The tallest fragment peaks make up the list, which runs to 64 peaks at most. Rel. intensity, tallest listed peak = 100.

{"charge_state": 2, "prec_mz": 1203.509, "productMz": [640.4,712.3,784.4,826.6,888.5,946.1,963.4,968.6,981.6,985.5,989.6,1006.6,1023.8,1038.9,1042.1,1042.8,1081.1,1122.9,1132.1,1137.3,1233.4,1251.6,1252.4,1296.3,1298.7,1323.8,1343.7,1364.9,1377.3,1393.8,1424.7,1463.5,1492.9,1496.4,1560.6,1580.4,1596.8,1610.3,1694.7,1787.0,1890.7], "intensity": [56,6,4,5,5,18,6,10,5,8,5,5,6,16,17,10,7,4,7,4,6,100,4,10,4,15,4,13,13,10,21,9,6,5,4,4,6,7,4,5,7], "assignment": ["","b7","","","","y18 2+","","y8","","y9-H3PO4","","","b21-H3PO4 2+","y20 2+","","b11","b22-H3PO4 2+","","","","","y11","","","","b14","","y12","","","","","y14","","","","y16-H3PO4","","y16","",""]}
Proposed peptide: [-17.0265]-QFAGEPVDSGALPADGDS[+79.9663]PRLDE, probability 99%
Elemental formula: C99H149N26O42P | Theoretical neutral mass: 2405.0060 Da | Share of listed intensity explained: 49% | Bond coverage: 8 of 22 | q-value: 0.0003 | Precursor neutral mass: 2405.003 Da | Order not shown by the fragments: Q1-A3, G4-E5, P6-V7, D8-S9, G10-A11, P13-A14, G16-E23

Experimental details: Conditions of this sample: organism: Chlamydomonas reinhardtii; material: cells; genotype: tar1-1 mutant; medium: photoautotrophic, nitrogen-deficient, air with 5% CO2. The protease here was trypsin. Spectrometer: LTQ Orbitrap. Fragment tolerance: 0.5 m/z.